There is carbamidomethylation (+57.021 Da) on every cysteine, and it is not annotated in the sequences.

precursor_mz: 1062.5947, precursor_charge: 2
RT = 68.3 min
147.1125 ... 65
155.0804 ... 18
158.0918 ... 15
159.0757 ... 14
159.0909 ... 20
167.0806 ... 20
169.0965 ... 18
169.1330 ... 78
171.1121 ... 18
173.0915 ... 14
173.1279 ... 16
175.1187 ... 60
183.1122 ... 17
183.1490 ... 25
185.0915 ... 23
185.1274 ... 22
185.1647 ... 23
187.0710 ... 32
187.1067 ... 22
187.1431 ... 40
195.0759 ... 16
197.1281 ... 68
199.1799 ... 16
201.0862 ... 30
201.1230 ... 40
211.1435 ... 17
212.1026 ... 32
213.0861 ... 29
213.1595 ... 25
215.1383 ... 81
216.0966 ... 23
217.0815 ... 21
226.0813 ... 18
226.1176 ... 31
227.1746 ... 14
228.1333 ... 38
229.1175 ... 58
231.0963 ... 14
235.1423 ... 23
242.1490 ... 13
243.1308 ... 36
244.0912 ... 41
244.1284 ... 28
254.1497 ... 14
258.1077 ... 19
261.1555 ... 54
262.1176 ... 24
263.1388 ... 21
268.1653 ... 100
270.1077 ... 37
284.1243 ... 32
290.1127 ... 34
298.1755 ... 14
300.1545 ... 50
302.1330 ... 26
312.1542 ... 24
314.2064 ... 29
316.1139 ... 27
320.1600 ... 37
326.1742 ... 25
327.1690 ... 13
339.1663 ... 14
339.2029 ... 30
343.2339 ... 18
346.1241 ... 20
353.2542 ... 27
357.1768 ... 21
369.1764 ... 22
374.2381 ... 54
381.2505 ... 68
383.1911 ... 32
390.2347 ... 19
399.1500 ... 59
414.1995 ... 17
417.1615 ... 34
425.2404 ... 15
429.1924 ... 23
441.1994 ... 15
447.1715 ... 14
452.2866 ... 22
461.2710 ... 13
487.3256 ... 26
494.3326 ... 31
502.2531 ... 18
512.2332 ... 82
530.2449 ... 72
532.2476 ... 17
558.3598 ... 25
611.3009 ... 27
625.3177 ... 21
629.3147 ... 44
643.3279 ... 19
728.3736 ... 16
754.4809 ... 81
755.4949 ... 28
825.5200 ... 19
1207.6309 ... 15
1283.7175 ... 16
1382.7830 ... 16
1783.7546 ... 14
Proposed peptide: IDAETLVVSEELAPVAILNK
Estimated probability: 99%
Next best: none
Mass error: +1.1 ppm
Intensity explained: 39%
Backbone bonds with an ion: 14 of 19
Measured neutral mass: 2123.175 Da
Order taken from the database: I1-D2, S9-L12, P14-V15
Peak annotations: [(147.1125, "y1"), (261.1555, "y2"), (374.2381, "y3"), (487.3256, "y4"), (558.3598, "y5"), (754.4809, "y7"), (825.5200, "y8"), (1283.7175, "y12"), (1382.7830, "y13"), (229.1175, "b2"), (300.1545, "b3"), (429.1924, "b4"), (530.2449, "b5"), (643.3279, "b6"), (244.1284, "y2-NH3"), (512.2332, "b5-H2O"), (625.3177, "b6-H2O"), (201.1230, "a2"), (502.2531, "a5"), (268.1653, "int(APV)"), (284.1243, "int(AET-H2O)"), (302.1330, "int(AET)"), (314.2064, "int(TLV)"), (316.1139, "int(DAE)"), (339.2029, "int(APVA)"), (346.1241, "int(SEE)"), (381.2505, "int(LAPV)"), (417.1615, "int(DAET)"), (494.3326, "int(PVAIL)")]

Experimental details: Protein digestion was performed with trypsin. Method used for fragmentation: HCD.